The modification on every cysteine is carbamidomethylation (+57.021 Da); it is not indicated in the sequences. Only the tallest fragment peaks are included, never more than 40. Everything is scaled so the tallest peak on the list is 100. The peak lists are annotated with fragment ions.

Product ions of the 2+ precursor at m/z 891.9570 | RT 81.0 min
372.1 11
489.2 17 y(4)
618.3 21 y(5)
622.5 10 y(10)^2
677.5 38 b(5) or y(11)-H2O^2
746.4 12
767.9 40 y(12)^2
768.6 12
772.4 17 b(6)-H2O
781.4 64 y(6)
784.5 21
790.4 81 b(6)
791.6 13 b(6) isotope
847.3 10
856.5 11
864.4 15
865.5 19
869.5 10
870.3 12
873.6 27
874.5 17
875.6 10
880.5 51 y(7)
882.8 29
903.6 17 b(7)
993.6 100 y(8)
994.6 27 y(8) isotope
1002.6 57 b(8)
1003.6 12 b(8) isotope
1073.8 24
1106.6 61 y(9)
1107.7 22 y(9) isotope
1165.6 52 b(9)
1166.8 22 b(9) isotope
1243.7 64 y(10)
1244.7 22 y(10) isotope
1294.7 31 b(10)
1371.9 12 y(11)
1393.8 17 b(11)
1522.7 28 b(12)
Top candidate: TFYQHILVYEVENK
ID confidence: very high
Formula: C84H123N19O24
Theoretical neutral mass: 1781.8988 Da
Error: +0.3 ppm
Explained intensity: 79%
Bond coverage: 11 of 13
Protein match: Uncharacterized protein (NWMN_0910, A0A0H3KC04)
Residues: 52-65
Taxon: Staphylococcus aureus

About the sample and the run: Organism(s): Staphylococcus aureus subsp. aureus str. Newman. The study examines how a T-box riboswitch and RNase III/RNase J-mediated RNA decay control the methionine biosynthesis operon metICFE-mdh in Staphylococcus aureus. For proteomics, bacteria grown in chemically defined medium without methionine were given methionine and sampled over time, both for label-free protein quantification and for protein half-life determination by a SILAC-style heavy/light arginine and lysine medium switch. Conditions of this sample: strain: Newman; material: cells; medium: chemically defined medium without methionine; treatment: methionine addition after methionine deprivation; dose: 10 mM methionine; time: 240 min after methionine addition; method: Orbitrap Elite, label-free. Protein digestion was performed with trypsin. MS2 fragmentation method: CID. Fragment m/z values are accurate only to about 0.5.